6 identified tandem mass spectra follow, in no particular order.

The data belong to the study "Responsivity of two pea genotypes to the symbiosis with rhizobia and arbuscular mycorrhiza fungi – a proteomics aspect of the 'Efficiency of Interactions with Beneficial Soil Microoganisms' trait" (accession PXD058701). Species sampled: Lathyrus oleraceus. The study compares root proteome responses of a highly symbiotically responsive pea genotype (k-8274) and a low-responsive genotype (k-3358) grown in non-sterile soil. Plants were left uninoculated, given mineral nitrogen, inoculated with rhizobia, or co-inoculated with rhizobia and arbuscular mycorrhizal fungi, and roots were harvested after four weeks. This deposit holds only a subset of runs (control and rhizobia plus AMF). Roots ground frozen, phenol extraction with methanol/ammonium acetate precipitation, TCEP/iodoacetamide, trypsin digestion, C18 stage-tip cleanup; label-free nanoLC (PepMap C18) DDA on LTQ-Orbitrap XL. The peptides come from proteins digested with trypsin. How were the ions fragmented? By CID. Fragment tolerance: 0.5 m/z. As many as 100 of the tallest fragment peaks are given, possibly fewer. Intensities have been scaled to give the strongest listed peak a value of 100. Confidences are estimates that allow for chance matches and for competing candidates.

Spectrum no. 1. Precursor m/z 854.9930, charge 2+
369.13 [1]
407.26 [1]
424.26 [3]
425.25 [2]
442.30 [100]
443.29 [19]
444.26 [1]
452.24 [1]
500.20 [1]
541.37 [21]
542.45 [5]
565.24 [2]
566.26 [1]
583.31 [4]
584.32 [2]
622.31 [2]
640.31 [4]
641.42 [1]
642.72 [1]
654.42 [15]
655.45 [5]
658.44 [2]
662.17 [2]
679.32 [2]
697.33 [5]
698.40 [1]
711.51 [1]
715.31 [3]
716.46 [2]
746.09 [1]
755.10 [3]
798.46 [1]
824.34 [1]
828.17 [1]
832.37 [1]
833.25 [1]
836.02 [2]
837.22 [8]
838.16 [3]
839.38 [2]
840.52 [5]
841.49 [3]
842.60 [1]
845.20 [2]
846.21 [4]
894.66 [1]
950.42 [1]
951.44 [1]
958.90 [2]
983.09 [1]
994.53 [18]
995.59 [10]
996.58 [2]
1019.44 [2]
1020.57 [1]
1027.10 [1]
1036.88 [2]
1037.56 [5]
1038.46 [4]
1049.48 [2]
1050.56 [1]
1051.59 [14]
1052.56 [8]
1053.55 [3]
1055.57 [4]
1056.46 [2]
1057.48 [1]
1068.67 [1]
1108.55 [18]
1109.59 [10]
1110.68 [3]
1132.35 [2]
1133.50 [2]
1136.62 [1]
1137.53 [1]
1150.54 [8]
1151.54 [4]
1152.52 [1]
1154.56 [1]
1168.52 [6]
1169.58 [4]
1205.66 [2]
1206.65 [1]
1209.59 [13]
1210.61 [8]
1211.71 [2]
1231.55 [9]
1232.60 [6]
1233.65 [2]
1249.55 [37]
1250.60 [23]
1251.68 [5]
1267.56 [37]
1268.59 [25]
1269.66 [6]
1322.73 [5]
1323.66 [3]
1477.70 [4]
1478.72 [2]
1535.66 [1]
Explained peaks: 442.30 [y4] | 541.37 [y5 +V] | 654.42 [y6 +L] | 840.52 [y7 +W] | 994.53 [y9 +PG] | 1051.59 [y10 +G] | 1108.55 [y11 +G] | 1209.59 [y12 +T] | 1322.73 [y13 +L] | 755.10 [y15^2+ +SV] | 715.31 [b8] | 1055.57 [b11 +PGW] | 1168.52 [b12 +L] | 1267.56 [b13 +V] | 1477.70 [b15 +PL] | 424.26 [y4-H2O] | 583.31 [b6-H2O] | 640.31 [b7-H2O] | 697.33 [b8-H2O] | 1037.56 [b11-H2O] | 1150.54 [b12-H2O] | 1249.55 [b13-H2O] | 443.29 [y4 isotope] | 542.45 [y5 isotope] | 584.32 [b6-H2O isotope] | 641.42 [b7-H2O isotope] | 655.45 [y6 isotope] | 698.40 [b8-H2O isotope] | 716.46 [b8 isotope] | 995.59 [y9 isotope] | 1038.46 [b11-H2O isotope] | 1052.56 [y10 isotope] | 1056.46 [b11 isotope] | 1109.59 [y11 isotope] | 1151.54 [b12-H2O isotope] | 1169.58 [b12 isotope] | 1210.61 [y12 isotope] | 1250.60 [b13-H2O isotope] | 1268.59 [b13 isotope] | 1323.66 [y13 isotope] | 1478.72 [b15 isotope]
Suggested sequence: ISSVLTGGPGWLVPLGR [0.99]
Elemental formula: C79H129N21O21; Precursor mass error: +2.5 ppm; Precursor neutral mass: 1707.971 Da

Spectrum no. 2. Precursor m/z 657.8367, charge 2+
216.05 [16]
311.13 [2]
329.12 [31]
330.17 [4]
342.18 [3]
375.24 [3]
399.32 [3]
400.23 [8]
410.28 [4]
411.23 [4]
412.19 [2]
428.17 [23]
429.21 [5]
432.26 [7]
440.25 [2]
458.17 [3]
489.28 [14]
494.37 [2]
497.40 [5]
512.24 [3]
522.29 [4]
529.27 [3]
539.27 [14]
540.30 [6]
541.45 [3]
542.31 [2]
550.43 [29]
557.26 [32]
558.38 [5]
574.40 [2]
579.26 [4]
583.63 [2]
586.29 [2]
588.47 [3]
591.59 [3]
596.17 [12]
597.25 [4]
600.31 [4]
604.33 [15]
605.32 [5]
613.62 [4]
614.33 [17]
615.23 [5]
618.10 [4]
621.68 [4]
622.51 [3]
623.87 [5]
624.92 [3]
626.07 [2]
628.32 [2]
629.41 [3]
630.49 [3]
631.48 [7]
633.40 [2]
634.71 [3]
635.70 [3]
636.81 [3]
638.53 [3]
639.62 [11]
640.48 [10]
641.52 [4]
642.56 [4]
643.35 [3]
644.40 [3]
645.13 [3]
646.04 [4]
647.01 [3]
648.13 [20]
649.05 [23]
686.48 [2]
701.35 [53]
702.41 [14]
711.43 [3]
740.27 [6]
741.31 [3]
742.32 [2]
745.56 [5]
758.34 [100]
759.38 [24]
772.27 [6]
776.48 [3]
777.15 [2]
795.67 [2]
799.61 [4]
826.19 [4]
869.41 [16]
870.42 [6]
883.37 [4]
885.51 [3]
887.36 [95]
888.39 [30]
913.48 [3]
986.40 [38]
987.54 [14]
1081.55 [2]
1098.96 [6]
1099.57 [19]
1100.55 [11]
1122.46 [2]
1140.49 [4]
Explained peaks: 375.24 [y3 +SIR] | 432.26 [y4 +G] | 489.28 [y5 +G] | 604.33 [y6 +N(+0.98)] | 701.35 [y7 +P] | 758.34 [y8 +G] | 887.36 [y9 +E] | 986.40 [y10 +V] | 1099.57 [y11 +L] | 550.43 [y11^2+] | 216.05 [b2 +SQ] | 329.12 [b3 +L] | 428.17 [b4 +V] | 557.26 [b5 +E] | 711.43 [b7 +GP] | 883.37 [b9 +N(+0.98)G] | 1140.49 [b12 +GSI] | 869.41 [y9-H2O] | 1081.55 [y11-H2O] | 311.13 [b3-H2O] | 410.28 [b4-H2O] | 411.23 [b4-NH3] | 539.27 [b5-H2O] | 1122.46 [b12-H2O] | 400.23 [a4] | 529.27 [a5] | 614.33 [b6 or y12^2+] | 649.05 [p-H2O^2+] | 429.21 [b4 isotope] | 558.38 [b5 isotope] | 605.32 [y6 isotope] | 702.41 [y7 isotope] | 759.38 [y8 isotope] | 888.39 [y9 isotope] | 987.54 [y10 isotope] | 1100.55 [y11 isotope]
Suggested sequence: SQLVEGPN(+0.98)GGSIR [0.99]
Elemental formula: C54H91N17O21; Precursor mass error: +1.0 ppm; Protein match: Pathoproteinsis- protein 10 (KIW84_014349, A0A9D5BMI6); Taxon: Pisum sativum; Precursor neutral mass: 1313.659 Da

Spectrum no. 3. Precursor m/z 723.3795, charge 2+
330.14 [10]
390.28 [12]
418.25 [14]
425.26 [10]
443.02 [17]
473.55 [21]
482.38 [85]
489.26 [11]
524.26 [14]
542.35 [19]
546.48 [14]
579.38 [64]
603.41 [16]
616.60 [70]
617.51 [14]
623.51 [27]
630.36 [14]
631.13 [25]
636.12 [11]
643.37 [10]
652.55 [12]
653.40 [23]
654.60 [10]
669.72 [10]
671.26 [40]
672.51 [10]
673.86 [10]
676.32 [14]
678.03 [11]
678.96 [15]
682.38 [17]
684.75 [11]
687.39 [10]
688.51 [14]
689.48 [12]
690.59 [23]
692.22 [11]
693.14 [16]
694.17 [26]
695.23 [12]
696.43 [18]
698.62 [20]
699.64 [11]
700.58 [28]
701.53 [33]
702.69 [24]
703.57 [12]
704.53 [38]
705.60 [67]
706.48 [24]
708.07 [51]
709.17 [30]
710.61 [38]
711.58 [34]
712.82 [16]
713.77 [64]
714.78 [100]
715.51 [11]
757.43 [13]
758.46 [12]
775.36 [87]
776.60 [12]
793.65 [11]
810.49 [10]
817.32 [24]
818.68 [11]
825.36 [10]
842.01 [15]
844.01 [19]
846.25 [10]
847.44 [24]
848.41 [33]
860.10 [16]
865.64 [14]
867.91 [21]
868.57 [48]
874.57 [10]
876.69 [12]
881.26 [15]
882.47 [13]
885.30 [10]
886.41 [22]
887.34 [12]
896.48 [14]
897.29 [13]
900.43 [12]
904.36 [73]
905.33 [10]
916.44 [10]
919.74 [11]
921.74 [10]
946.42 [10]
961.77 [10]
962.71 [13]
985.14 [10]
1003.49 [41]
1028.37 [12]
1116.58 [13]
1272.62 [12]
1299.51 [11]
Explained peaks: 418.25 [y4] | 489.26 [y5 +A] | 603.41 [y7 +GG] | 775.36 [y9 +GN(+0.98)] | 904.36 [y10 +E] | 1003.49 [y11 +V] | 1116.58 [y12 +I] | 623.51 [y13^2+ +E] | 330.14 [b3 +SIE] | 443.02 [b4 +I] | 542.35 [b5 +V] | 671.26 [b6 +E] | 900.43 [b9 +GN(+0.98)G] | 1028.37 [b11 +GA] | 1299.51 [b14 +GTI] | 425.26 [b4-H2O] | 524.26 [b5-H2O] | 653.40 [b6-H2O] | 825.36 [b8-H2O] | 643.37 [a6] | 905.33 [y10 isotope]
Suggested sequence: SIEIVEGN(+0.98)GGAGTIK [0.95]
Elemental formula: C61H104N16O24; Precursor mass error: +2.4 ppm; Precursor neutral mass: 1444.744 Da

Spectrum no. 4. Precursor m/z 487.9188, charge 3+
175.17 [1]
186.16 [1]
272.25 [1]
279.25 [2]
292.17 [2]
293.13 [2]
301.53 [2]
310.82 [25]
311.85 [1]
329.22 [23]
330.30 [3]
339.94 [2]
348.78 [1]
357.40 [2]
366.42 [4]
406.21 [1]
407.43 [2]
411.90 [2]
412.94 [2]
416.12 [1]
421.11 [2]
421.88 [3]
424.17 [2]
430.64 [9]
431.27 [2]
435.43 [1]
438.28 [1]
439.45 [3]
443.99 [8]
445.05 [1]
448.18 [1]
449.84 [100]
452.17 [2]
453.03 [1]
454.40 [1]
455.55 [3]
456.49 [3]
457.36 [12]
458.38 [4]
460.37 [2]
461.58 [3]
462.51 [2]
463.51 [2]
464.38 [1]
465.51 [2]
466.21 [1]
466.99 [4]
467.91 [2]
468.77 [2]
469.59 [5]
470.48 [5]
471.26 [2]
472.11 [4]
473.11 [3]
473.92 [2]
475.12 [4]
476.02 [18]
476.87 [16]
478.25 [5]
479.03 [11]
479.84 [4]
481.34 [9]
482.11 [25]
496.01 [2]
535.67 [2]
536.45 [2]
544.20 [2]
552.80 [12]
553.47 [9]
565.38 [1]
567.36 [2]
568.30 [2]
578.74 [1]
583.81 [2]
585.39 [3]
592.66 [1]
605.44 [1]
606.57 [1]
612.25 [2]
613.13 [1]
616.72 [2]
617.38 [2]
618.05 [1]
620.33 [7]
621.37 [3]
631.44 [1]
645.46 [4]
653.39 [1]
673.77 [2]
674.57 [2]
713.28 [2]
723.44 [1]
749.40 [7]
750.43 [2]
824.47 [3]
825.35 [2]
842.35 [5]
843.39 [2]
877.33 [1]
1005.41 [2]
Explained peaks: 329.22 [y3 +GPR] | 457.36 [y4 +K] | 620.33 [y5 +Y] | 310.82 [y5^2+] | 749.40 [y6 +E] | 552.80 [y9^2+ +NIQ] | 645.46 [y11^2+ +GK] | 449.84 [y12^3+ +G] | 585.39 [b6] | 713.28 [b7 +Q] | 357.40 [b7^2+] | 842.35 [b8 +E] | 421.88 [b8^2+] | 482.11 [p-H2O^3+] | 458.38 [y4 isotope] | 621.37 [y5 isotope] | 750.43 [y6 isotope] | 843.39 [b8 isotope]
Suggested sequence: N(+0.98)GGKNIQEYKGPR [0.95]
Elemental formula: C62H100N20O21; Precursor mass error: -1.8 ppm; Protein match: Protein disulfide-isomerase (KIW84_052612, A0A9D4WP68); Taxon: Pisum sativum; Precursor neutral mass: 1460.735 Da

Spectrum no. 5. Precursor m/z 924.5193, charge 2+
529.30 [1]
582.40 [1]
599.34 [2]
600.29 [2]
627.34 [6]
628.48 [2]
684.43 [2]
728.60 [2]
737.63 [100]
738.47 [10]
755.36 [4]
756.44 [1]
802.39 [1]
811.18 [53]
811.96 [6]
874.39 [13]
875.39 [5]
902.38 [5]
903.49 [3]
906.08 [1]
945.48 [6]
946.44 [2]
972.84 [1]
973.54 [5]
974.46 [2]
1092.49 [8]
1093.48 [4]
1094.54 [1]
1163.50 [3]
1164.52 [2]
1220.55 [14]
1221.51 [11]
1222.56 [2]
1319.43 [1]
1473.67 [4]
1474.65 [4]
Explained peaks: 874.39 [y8] | 1092.49 [y10 +FA] | 1163.50 [y11 +A] | 1220.55 [y12 +G] | 1473.67 [y15 +PGV] | 737.63 [y15^2+] | 811.18 [y16^2+ +F] | 627.34 [b6] | 755.36 [b8 +GA] | 902.38 [b9 +F] | 973.54 [b10 +A] | 628.48 [b6 isotope] | 756.44 [b8 isotope] | 875.39 [y8 isotope] | 903.49 [b9 isotope] | 974.46 [b10 isotope] | 1093.48 [y10 isotope] | 1164.52 [y11 isotope] | 1221.51 [y12 isotope] | 1474.65 [y15 isotope]
Suggested sequence: LIFPGVGAFAPAMEVLSK selected as M+1 [0.90]
Elemental formula: C88H139N19O22S; Protein match: Imidazole glycerol phosphate synthase hisHF (KIW84_054929, A0A9D4WXC4); Taxon: Pisum sativum; Precursor neutral mass: 1847.024 Da (M+1 peak)

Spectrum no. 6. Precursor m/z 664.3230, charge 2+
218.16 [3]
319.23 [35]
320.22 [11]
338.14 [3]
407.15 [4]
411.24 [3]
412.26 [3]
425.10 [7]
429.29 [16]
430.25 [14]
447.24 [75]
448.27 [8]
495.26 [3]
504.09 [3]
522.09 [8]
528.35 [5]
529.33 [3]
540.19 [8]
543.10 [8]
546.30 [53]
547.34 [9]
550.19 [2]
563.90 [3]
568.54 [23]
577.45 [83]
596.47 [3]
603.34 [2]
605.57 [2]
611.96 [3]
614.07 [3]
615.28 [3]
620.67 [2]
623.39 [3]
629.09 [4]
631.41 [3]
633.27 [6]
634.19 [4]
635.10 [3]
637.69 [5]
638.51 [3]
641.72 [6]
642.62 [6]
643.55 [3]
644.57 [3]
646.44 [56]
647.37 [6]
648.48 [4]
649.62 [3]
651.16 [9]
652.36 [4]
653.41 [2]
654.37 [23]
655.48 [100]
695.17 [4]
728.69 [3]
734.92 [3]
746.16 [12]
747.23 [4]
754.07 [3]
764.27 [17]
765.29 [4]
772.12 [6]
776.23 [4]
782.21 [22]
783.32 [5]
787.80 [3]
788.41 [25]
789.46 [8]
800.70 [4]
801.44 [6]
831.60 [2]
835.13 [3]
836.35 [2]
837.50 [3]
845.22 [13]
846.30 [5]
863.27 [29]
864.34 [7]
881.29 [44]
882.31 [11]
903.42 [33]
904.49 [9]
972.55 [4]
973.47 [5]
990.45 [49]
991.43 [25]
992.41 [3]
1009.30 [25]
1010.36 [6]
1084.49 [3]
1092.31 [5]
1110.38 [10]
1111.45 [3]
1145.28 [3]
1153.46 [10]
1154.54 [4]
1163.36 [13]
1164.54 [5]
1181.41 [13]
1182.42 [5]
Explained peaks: 218.16 [y2 +AK] | 319.23 [y3 +T] | 447.24 [y4 +Q] | 546.30 [y5 +V] | 788.41 [y7 +EL] | 903.42 [y8 +D] | 990.45 [y9 +S] | 1153.46 [y10 +Y] | 577.45 [y10^2+] | 338.14 [b3 +SSY] | 425.10 [b4 +S] | 540.19 [b5 +D] | 782.21 [b7 +EL] | 881.29 [b8 +V] | 1009.30 [b9 +Q] | 1110.38 [b10 +T] | 1181.41 [b11 +A] | 528.35 [y5-H2O] | 973.47 [y9-NH3] | 407.15 [b4-H2O] | 522.09 [b5-H2O] | 651.16 [b6-H2O] | 764.27 [b7-H2O] | 863.27 [b8-H2O] | 655.48 [p-H2O^2+] | 448.27 [y4 isotope] | 547.34 [y5 isotope] | 765.29 [b7-H2O isotope] | 783.32 [b7 isotope] | 789.46 [y7 isotope] | 864.34 [b8-H2O isotope] | 882.31 [b8 isotope] | 904.49 [y8 isotope] | 1010.36 [b9 isotope] | 1111.45 [b10 isotope] | 1154.54 [y10 isotope] | 1182.42 [b11 isotope]
Suggested sequence: SSYSDELVQTAK [0.99]
Elemental formula: C56H90N14O23; Precursor mass error: +0.8 ppm; Protein match: Fructose-bisphosphate aldolase (KIW84_065976, A0A9D4WGV9); Taxon: Pisum sativum; Precursor neutral mass: 1326.631 Da